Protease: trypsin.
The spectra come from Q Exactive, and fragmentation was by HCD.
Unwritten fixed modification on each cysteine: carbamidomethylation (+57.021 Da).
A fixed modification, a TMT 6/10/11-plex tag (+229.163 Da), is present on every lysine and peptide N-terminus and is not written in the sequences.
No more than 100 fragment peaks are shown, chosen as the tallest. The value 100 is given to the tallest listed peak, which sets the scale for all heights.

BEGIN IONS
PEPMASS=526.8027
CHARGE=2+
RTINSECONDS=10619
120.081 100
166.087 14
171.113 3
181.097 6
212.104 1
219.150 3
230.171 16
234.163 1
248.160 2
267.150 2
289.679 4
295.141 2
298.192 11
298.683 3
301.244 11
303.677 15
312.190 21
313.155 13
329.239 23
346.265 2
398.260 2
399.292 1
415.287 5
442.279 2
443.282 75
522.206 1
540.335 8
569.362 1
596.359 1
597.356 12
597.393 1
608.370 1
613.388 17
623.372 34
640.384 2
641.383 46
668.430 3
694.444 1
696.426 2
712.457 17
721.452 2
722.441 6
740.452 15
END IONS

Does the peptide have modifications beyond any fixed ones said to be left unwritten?
No, none to report.

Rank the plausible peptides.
{"VNPTVFF": 0.99}

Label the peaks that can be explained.
mz,ion
120.081,imm(F)
166.087,y1
212.104,int. NP
230.171,whole tag
301.244,a1
313.155,y2
329.239,b1
415.287,a2
443.282,b2
540.335,b3
613.388,a4
623.372,b4-H2O
641.383,b4
712.457,a5
722.441,b5-H2O
740.452,b5

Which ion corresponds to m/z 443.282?
The annotation at m/z 443.282 is b2, which stands for the first 2 residues (VN), charge 1+.